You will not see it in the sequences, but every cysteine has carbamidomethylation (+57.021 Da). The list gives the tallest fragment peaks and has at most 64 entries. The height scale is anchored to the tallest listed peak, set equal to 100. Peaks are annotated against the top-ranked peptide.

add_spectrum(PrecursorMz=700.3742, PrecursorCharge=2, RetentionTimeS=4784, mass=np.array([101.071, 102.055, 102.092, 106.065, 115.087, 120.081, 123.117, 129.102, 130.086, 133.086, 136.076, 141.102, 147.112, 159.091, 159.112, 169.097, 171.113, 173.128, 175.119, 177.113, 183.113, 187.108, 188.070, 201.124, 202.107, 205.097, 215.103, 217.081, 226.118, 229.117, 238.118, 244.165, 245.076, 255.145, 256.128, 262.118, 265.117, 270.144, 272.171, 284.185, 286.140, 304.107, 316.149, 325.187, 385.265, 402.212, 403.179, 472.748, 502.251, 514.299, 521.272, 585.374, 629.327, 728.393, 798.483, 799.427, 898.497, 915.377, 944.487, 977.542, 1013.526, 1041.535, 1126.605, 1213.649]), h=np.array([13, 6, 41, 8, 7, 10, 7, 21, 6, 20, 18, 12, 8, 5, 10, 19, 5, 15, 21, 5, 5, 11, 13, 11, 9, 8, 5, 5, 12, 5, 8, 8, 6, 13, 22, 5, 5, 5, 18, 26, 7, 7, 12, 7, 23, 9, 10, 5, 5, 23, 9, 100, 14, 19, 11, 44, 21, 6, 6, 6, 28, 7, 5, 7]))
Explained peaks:
imm(E) 102.055
a2 159.112
b2-H2O 169.097
y1 175.119
b2 187.108
y2-NH3 255.145
b3-H2O 256.128
y2 272.171
internal DVA 286.140
internal SLD 316.149
internal SSLD 403.179
b5 502.251
y4 514.299
y5 629.327
y6 728.393
y7 799.427
y8 898.497
y9 1013.526
y10 1126.605
y11 1213.649
Sequence: VSSLDVAVDEIPR (99%)
Mods: none
Elemental formula: C60H102N16O22
Calculated monoisotopic mass: 1398.7355 Da
Error: -1.2 ppm
Bond coverage: 10 of 12
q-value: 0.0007

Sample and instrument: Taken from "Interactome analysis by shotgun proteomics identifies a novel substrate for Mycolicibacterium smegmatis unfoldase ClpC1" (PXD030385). The origin of the sample is Mycolicibacterium smegmatis MC2 155. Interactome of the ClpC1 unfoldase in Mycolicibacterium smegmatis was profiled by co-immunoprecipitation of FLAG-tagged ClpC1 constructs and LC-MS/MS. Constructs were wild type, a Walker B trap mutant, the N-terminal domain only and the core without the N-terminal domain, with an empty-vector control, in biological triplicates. Recorded for this sample: strain: MC2155; treatment: anti-FLAG co-immunoprecipitation. Enzyme used for proteolysis: trypsin. Instrument used: Q Exactive.